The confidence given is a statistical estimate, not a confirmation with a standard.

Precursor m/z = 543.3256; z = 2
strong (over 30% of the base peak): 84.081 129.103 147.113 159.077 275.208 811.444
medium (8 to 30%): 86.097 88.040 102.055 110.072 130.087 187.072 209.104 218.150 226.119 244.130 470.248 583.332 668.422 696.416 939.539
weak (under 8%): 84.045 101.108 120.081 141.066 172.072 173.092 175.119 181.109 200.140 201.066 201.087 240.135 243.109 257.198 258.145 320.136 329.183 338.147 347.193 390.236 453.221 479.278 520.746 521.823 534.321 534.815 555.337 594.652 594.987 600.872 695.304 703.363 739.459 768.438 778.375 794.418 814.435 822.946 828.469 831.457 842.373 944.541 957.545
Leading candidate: (ac)-VIERGVN(deam)KK
Confidence: 90%
Modified residues: acetylation on the N-terminus and deamidation on N7
Chemical formula: C47H84N14O15
Monoisotopic mass: 1084.6241 Da
Precursor error: +11.6 ppm
Measured neutral mass: 1084.637 Da
Residues whose order the peaks leave open: E3-V6
Fragment annotation:
y1-H2O	129.103
b7	811.444
immonium K-NH3	84.081
y1	147.113
y2	275.208
y1-NH3	130.087
b6	696.416
immonium L/I	86.097
b8	939.539
immonium E	102.055
b8++	470.248
precursor-H2O++	534.321
y8	944.541
precursor-NH3++	534.815
y3	390.236
y7	831.457
y2-H2O	257.198
y7-NH3	814.435
b7-NH3	794.418
immonium K	101.108
immonium E-H2O	84.045

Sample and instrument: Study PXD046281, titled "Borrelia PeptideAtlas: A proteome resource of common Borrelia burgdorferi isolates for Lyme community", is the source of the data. The sample derives from Borreliella burgdorferi. Conditions of this sample: run type: fraction series; strain: B31-5A4; extract: total proteome, high pH reversed-phase fractionation; fraction: fraction 10.